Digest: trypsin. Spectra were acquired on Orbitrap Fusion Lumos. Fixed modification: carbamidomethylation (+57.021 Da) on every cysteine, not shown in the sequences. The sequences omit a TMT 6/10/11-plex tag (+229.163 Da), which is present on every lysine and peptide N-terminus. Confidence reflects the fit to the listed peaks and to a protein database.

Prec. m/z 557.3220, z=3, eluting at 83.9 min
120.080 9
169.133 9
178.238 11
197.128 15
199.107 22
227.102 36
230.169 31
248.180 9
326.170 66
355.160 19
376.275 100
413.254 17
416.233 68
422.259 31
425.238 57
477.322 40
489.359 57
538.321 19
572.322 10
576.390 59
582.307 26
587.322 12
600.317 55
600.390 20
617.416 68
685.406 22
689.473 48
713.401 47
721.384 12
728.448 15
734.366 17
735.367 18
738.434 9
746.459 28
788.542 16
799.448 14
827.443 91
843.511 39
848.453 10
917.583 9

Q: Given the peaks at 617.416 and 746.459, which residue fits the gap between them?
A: A difference of 129.043 is observed; it matches glutamate (E), residue mass 129.043.

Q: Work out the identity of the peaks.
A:
  199.11 int. PE-28
  227.10 int. PE
  230.17 intact tag
  355.16 int. PEQ
  376.28 y1
  413.25 y5-18^2
  416.23 b2
  422.26 y5^2
  489.36 y2
  572.32 a4
  582.31 b4-18
  600.32 b4
  600.39 y3-17
  617.42 y3
  685.41 a5
  713.40 b5
  728.45 y4-18
  746.46 y4
  799.45 a6
  827.44 b6
  843.51 y5

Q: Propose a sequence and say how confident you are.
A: {"ADPSLNPEQLK": "99%"}